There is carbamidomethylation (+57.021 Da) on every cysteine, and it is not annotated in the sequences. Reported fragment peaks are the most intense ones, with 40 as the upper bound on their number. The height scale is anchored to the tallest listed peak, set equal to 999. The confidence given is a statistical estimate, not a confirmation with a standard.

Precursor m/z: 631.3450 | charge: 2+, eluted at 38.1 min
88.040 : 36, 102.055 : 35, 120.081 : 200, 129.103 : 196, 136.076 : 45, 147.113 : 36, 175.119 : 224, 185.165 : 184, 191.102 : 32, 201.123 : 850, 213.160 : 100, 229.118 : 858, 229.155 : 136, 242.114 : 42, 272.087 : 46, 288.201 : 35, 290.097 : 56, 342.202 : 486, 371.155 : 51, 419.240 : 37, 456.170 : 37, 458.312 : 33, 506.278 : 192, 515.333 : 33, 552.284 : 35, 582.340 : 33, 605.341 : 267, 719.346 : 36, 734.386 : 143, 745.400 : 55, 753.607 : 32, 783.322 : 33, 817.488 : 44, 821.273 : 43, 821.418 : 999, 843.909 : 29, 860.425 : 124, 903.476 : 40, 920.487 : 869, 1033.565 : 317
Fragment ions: 175.119 [y1], 288.201 [y2], 419.240 [y3], 506.278 [y4], 605.341 [y5], 734.386 [y6], 821.418 [y7], 920.487 [y8], 1033.565 [y9], 229.118 [b2], 342.202 [b3], 903.476 [y8-NH3], 88.040 [a1], 201.123 [a2], 185.165 [int(IV-CO)], 213.160 [int(IV)], 102.055 [imm E]
Likeliest peptide: DIIVSEVSMIR (99%)
Formula: C54H96N14O18S
Error: +0.5 ppm
Explained intensity: 80%
Bond coverage: 9 of 10
From protein: DNA-directed RNA polymerase II subunit RPB2 (POLR2B, P30876)
Organism: Homo sapiens
Observed mass: 1260.675 Da
Residues the ladder does not order: D1-I2

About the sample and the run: The material is from Homo sapiens. Experimental condition: run type: fraction series; strain: Hep3B; material: cells; health: hepatocellular carcinoma; method: Q Exactive, data-dependent LC-MS/MS; fraction: fraction 4. Peptide fragmentation: HCD.